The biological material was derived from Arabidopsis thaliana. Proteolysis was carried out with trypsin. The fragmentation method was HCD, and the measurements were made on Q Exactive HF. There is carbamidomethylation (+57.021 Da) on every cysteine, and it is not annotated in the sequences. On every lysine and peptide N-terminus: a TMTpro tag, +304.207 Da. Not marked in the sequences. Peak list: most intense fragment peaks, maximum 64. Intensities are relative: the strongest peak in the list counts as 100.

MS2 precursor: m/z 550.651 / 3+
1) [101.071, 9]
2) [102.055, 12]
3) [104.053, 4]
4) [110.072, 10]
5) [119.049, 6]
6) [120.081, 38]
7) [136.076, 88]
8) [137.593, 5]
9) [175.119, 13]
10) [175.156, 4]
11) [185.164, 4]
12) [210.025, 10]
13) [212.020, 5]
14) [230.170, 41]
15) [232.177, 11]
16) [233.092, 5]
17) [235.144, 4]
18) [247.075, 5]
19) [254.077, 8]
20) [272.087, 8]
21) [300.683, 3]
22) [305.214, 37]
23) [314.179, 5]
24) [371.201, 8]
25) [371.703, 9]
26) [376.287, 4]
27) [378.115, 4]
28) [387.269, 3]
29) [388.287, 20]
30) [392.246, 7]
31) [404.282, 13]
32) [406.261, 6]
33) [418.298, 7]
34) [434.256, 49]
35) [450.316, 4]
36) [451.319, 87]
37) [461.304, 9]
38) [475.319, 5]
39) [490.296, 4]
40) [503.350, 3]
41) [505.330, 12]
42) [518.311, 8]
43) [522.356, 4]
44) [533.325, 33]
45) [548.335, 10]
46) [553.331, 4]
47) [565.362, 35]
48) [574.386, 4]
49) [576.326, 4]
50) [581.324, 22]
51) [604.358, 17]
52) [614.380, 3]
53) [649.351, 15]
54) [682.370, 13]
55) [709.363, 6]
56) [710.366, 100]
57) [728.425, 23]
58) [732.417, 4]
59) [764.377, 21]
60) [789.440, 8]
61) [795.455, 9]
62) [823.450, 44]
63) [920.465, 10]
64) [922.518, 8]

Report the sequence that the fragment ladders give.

The 3+ precursor ion, m/z 550.651, has neutral mass 1648.931 Da.

Start at 19.018 (water plus a proton) and follow the y series from the C-terminus:
y1 451.319: +432.301 = K(+304.21)
y2 565.362: +114.043 = N
y3 728.425: +163.063 = Y
Between the last y ion and the whole peptide (MH+): 921.51 = a gap of unknown composition

b ladder, read from the N-terminal end, beginning with a proton (1.007):
b1 434.256: +433.249 = E with the terminal +304.21
b2 581.324: +147.068 = F
b3 710.366: +129.042 = E
b4 823.450: +113.084 = L/I
b5 922.518: +99.068 = V
Spacing between the final b ion and MH+ minus water: 709.41 = a gap of unknown composition

EFELVYNK, calculated mass 1648.932 Da, is the peptide that was matched. Caveat: nothing in these steps tells L from I.

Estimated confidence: very strong
What each peak is: 451.319 = y1; 565.362 = y2; 728.425 = y3; 434.256 = b1; 581.324 = b2; 710.366 = b3; 823.450 = b4; 922.518 = b5; 548.335 = y2-NH3; 406.261 = a1; 553.331 = a2; 682.370 = a3; 795.455 = a4; 102.055 = imm. E; 120.081 = imm. F; 136.076 = imm. Y; 305.214 = cleaved tag
Looks chimeric with: EVAQGVDMMIVR [z=3] - 175.119 = y1; 387.269 = y3; 518.311 = y4; 533.325 = b2; 604.358 = b3; 649.351 = y5; 732.417 = b4; 764.377 = y6; 789.440 = b5; 920.465 = y8